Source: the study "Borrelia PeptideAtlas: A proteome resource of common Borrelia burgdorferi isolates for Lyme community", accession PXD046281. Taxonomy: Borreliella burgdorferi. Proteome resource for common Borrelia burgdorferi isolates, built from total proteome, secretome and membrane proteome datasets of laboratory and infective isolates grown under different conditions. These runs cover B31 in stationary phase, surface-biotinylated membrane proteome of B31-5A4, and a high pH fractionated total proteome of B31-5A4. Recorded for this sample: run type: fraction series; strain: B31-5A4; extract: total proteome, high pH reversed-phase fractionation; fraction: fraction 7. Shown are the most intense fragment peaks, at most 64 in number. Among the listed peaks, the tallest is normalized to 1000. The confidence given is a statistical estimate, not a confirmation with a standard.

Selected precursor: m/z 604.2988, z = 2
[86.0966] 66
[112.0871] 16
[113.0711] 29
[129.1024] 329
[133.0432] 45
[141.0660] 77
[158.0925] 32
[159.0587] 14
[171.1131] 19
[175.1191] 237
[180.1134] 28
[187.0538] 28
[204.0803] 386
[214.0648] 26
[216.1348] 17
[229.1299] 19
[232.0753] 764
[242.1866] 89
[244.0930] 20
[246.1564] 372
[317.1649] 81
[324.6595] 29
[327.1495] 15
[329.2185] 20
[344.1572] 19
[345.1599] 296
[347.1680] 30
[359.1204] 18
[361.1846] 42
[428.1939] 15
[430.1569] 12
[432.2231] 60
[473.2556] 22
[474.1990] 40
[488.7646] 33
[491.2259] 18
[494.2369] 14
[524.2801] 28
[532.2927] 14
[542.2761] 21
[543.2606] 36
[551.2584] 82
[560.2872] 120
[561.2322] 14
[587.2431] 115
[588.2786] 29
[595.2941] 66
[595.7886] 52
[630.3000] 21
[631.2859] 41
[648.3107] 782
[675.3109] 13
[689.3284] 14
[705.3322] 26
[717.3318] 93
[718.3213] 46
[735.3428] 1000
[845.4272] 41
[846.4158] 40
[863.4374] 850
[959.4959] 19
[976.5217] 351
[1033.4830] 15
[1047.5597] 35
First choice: C[+57.0215]AIKSPGFGDR
Match confidence: firm, 99%
Monoisotopic mass: 1206.5815 Da
Cleavages seen: 9 of 10
Order taken from the database: G9-D10
Peaks accounted for: 175.1191 = y1 | 347.1680 = y3 | 494.2369 = y4 | 551.2584 = y5 | 648.3107 = y6 | 324.6595 = y6++ | 735.3428 = y7 | 863.4374 = y8 | 432.2231 = y8++ | 976.5217 = y9 | 488.7646 = y9++ | 1047.5597 = y10 | 524.2801 = y10++ | 232.0753 = b2 | 345.1599 = b3 | 473.2556 = b4 | 560.2872 = b5 | 1033.4830 = b10 | 158.0925 = y1-NH3 | 630.3000 = y6-H2O | 631.2859 = y6-NH3 | 717.3318 = y7-H2O | 718.3213 = y7-NH3 | 845.4272 = y8-H2O | 846.4158 = y8-NH3 | 959.4959 = y9-NH3 | 214.0648 = b2-H2O | 327.1495 = b3-H2O | 542.2761 = b5-H2O | 543.2606 = b5-NH3 | 133.0432 = a1 | 204.0803 = a2 | 317.1649 = a3 | 532.2927 = a5 | 595.2941 = prec-H2O++ | 595.7886 = prec-NH3++ | 216.1348 = int KS | 242.1866 = int IK | 329.2185 = int IKS | 474.1990 = int PGFGD | 86.0966 = immonium L/I | 112.0871 = immonium R-NH3